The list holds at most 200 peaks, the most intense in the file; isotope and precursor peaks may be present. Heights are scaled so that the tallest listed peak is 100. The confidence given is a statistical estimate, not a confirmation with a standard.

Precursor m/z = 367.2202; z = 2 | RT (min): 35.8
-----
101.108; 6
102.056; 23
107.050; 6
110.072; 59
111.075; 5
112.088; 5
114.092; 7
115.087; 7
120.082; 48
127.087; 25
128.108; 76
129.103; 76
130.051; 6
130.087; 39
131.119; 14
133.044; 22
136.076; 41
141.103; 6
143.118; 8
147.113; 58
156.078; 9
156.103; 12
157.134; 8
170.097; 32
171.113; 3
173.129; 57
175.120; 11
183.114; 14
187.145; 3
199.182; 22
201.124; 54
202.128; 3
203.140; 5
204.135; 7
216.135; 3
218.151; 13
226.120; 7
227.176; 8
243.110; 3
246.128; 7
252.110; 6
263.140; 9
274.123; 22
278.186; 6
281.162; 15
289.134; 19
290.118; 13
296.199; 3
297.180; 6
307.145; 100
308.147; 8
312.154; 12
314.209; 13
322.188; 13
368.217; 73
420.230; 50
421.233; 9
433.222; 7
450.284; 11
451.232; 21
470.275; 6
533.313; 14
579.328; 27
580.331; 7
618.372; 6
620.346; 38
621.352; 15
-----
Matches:
* ISLAMAK [98%]
Chemical formula: C32H60N8O9S
Error: +7.4 ppm
Intensity explained: 36%
Backbone bonds with an ion: 5 of 6
Protein: Na(+)/H(+) exchange regulatory cofactor NHE-RF (NHERF1, F7C1X7)
Protein's organism: Equus caballus
Order not shown by the fragments: A4-M5
Assigned peaks: 129.103 y1-H2O, 147.113 y1, 173.129 a2, 201.124 b2, 420.230 y4, 130.087 y1-NH3, 620.346 y6, 274.123 int. AMA, 621.352 y6 iso1, 533.313 y5, 183.114 b2-H2O, 314.209 b3, 218.151 y2, 421.233 y4 iso1, 101.108 imm K, 202.128 b2 iso1, 296.199 b3-H2O

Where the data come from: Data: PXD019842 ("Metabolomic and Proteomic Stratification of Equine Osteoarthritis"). Sample from Equus caballus. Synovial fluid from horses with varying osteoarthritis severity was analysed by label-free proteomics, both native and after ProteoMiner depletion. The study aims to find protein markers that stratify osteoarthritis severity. Conditions of this sample: material: synovial fluid; extract: ProteoMiner depleted. Digestion was done with trypsin. Spectra were acquired on Q Exactive.